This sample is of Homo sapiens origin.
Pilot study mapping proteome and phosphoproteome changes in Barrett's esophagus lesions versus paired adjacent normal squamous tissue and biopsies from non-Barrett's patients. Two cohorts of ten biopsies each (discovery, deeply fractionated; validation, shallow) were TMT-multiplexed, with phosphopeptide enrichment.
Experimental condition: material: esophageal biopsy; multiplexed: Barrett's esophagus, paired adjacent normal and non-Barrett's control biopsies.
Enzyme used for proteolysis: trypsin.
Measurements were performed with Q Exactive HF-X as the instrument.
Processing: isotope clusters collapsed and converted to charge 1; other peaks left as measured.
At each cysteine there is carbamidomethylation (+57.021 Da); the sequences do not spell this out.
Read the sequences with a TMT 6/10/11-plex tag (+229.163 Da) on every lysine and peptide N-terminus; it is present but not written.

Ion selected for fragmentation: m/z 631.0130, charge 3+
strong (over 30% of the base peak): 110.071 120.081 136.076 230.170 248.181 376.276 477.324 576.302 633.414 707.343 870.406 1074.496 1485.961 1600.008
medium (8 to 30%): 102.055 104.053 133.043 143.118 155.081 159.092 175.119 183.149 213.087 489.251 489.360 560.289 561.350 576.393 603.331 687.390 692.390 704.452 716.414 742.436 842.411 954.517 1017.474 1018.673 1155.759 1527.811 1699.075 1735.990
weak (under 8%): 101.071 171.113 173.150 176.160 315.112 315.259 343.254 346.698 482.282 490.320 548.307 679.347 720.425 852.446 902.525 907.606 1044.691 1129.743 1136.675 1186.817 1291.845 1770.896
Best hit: TGGMMYFGLAGVTK
Conf.: secure, 99%
Calculated mass: 1890.0149 Da; Precursor error: +1.2 ppm; Matched intensity: 55%; From protein: Disco-interacting protein 2 homolog B (DIP2B, Q9P265); Position in protein: 758-771; Measured neutral mass: 1890.017 Da; Stretches of unproven order: T1-M4
Assigned peaks:
104.053,imm(M)
120.081,imm(F)
136.076,imm(Y)
143.118,int(GL-CO)
171.113,int(GL)
230.170,tag ion
376.276,y1+
477.324,y2+
548.307,a4+
576.302,b4+
576.393,y3+
633.414,y4+
679.347,a5+
704.452,y5+
707.343,b5+
842.411,a6+
870.406,b6+
1017.474,b7+
1074.496,b8+